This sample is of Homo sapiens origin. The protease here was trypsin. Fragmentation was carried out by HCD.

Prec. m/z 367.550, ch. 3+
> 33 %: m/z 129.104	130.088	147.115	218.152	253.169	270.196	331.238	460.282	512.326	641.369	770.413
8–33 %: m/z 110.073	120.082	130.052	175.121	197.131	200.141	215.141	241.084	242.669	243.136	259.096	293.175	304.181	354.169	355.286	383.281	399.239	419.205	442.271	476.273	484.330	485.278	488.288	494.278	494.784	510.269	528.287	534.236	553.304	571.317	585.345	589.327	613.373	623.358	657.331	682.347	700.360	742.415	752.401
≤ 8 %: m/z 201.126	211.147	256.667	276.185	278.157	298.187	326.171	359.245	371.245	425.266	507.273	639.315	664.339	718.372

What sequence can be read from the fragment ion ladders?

The precursor's neutral mass is 1099.628 Da, given m/z 367.550 and charge 3+.

Reading from the C-terminal end, the y series starts at water plus a proton (19.018):
y1 147.115: +128.097 = K
y2 218.152: +71.037 = A
y3 331.238: +113.086 = L/I
y4 460.282: +129.044 = E
y5 589.327: +129.045 = E
y6 718.372: +129.045 = perhaps E
How far from the last y ion to MH+? 382.26 = an open gap

Beginning at a proton (1.007), read the b ions from the N-terminus:
b2 270.196: +269.189 = a gap consistent with L/I + R
b3 383.281: +113.085 = L/I
b4 512.326: +129.045 = perhaps E
b5 641.369: +129.043 = E
b6 770.413: +129.044 = E
Taking water and the last b ion from MH+ leaves 312.21 = perhaps R + R

These steps get as far as <gap 269.189>L<gap 129.045>EELAK, leaving the gaps open. Any L could be I.

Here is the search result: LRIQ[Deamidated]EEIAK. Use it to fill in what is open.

The gap of 269.189 is LR, calculated 269.185.
The gap of 129.045 is Q[Deamidated], calculated 129.043.
Whole peptide: calculated 1099.624 Da, measured 1099.628.

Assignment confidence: firm
Ions assigned:
147.115	y1 +K
218.152	y2 +A
331.238	y3 +I
460.282	y4 +E
589.327	y5 +E
718.372	y6 +Q[Deamidated]
494.278	y8++ +RI
270.196	b2 +LR
383.281	b3 +I
512.326	b4 +Q[Deamidated]
256.667	b4++
641.369	b5 +E
770.413	b6 +E
129.104	y1-H2O
130.088	y1-NH3
200.141	y2-H2O
201.126	y2-NH3
442.271	y4-H2O
571.317	y5-H2O
700.360	y6-H2O
485.278	y8-H2O++
253.169	b2-NH3
623.358	b5-H2O
752.401	b6-H2O
355.286	a3
484.330	a4
613.373	a5
742.415	a6
215.141	internal IQ[Deamidated]-CO
241.084	internal Q[Deamidated]E-H2O
243.136	internal IQ[Deamidated]
259.096	internal Q[Deamidated]E
399.239	internal RIQ[Deamidated]
528.287	internal RIQ[Deamidated]E
494.784	y8++ isotope